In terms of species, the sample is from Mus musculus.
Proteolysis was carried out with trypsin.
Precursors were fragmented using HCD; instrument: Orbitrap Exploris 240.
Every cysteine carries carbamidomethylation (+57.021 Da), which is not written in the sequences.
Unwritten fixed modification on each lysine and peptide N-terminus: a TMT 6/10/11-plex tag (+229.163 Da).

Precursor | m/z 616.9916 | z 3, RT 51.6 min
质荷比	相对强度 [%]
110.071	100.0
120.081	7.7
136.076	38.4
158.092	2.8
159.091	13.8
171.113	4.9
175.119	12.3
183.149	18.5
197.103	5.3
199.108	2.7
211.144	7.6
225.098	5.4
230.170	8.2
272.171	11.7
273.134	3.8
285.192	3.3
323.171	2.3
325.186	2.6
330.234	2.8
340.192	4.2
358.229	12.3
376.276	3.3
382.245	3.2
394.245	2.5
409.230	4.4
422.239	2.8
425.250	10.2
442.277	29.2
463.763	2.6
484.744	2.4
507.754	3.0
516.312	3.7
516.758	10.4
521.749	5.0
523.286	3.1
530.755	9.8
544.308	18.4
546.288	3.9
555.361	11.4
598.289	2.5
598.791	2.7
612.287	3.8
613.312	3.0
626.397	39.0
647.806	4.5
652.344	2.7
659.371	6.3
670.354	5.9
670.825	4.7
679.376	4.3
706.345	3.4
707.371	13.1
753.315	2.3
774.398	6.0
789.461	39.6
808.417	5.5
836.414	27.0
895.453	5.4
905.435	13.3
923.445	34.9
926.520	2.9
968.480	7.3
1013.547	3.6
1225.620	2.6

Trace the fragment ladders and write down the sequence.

The precursor ion at m/z 616.9916 carries charge 3+, so its neutral mass is 1847.953 Da.

Reading the y ions from the C-terminus, with water plus a proton (19.018) as the start:
y1 175.119: +156.101 = R
y(n) 442.277: +267.158 = unidentified residues
y(n) 555.361: +113.084 = L/I
y(n) 626.397: +71.036 = A
y(n) 789.461: +163.064 = Y
y(n) 926.520: +137.059 = H
y(n) 1013.547: +87.027 = S
Intact peptide (MH+) less the final y ion: 835.41 = unidentified residues

b fragments, read from the N-terminus, starting with one proton (1.007):
b1 358.229: +357.222 = Q with the terminal +229.16
b2 544.308: +186.079 = W
b3 707.371: +163.063 = Y
b4 836.414: +129.043 = E
b5 923.445: +87.031 = S

Together the steps give QWYESHYAL[gap 267.158]R, with each open stretch written as its mass. L = Leu or Ile.

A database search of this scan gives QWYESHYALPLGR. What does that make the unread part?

267.158 Da is PLG, whose residues add up to 267.158.
Its calculated mass is 1847.952 Da, and the precursor gives 1847.953.

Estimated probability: 0.99
Peak labels:
y1 175.119
y4 442.277
y5 555.361
y6 626.397
y7 789.461
y8 926.520
y8^2 463.763
y9 1013.547
b1 358.229
b2 544.308
b3 707.371
b4 836.414
b5 923.445
b6^2 530.755
b7^2 612.287
b8^2 647.806
y1-17 158.092
y4-17 425.250
b5-18 905.435
b6-18^2 521.749
a1 330.234
a2 516.312
a3 679.376
a4 808.417
a5 895.453
int LG 171.113
int LP-28 183.149
int SH-28 197.103
int LP 211.144
int SH 225.098
imm H 110.071
imm Y 136.076
imm W 159.091
cleaved tag 230.170